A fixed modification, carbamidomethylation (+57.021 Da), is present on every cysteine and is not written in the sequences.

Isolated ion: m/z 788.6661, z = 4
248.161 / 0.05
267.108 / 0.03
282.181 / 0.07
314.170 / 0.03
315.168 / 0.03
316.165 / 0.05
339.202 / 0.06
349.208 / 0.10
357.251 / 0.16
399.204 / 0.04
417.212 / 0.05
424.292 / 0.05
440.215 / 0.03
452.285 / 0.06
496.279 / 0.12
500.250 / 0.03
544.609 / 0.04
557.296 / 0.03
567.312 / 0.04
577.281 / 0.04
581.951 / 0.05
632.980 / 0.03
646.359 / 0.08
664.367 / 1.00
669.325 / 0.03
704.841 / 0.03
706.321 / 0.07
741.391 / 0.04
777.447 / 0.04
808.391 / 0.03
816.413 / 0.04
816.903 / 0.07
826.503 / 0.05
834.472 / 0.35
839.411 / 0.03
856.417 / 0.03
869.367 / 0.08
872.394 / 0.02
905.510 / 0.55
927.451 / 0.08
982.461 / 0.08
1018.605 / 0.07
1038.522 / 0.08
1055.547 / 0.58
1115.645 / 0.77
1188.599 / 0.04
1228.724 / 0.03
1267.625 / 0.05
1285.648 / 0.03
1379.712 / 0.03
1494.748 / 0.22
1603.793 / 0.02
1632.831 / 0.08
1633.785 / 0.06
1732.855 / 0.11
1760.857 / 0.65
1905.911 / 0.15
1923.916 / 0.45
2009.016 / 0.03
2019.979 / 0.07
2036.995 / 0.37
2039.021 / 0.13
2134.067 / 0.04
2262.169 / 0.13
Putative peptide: KADEILRNDPDLNHEYLPIAGLPAFTTK, 99%
PTMs: none | Molecular formula: C142H223N37O44 | Theoretical neutral mass: 3150.6350 Da | Precursor mass error: +0.1 ppm | Intensity explained: 80% | Bond coverage: 18 of 27 | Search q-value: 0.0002 | Measured neutral mass: 3150.635 Da | Residues whose order the peaks leave open: K1-D3, E4-I5, L6-D9, P10-D11, L12-N13, T27-K28
Explained peaks: y2 = 248.16; int(HE) = 267.11; int(PIA) = 282.18; b3 = 315.17; int(PAF) = 316.17; int(PIAG) = 339.20; y3 = 349.21; int(PAFT) = 417.21; int(PDLN) = 440.22; int(PIAGL) = 452.29; y4 = 496.28; b14^3+ = 544.61; b5 = 557.30; y5 = 567.31; y6-H2O = 646.36; y6 = 664.37; y7 = 777.45; b14^2+ = 816.41; y8 = 834.47; y9 = 905.51; y10 = 1018.61; b9-NH3 = 1038.52; b9 = 1055.55; y11 = 1115.65; y12 = 1228.72; b11 = 1267.63; b13 = 1494.75; a15 = 1732.86; b15 = 1760.86; b16-H2O = 1905.91; b16 = 1923.92; a17 = 2009.02; b17-NH3 = 2019.98; b17 = 2037.00; b18 = 2134.07

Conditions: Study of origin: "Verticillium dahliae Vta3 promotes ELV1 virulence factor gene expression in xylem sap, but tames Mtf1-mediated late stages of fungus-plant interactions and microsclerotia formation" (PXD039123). The sample analysed here came from Verticillium dahliae JR2. Experimental condition: strain: JR2; material: mycelium; medium: potato dextrose medium; time: 5 days growth; extract: GFP-Trap pull-down eluate. Proteins were subjected to digestion with trypsin. Instrument used: Q Exactive HF. Fragment m/z values are singly charged equivalents where a charge could be assigned, and as recorded otherwise.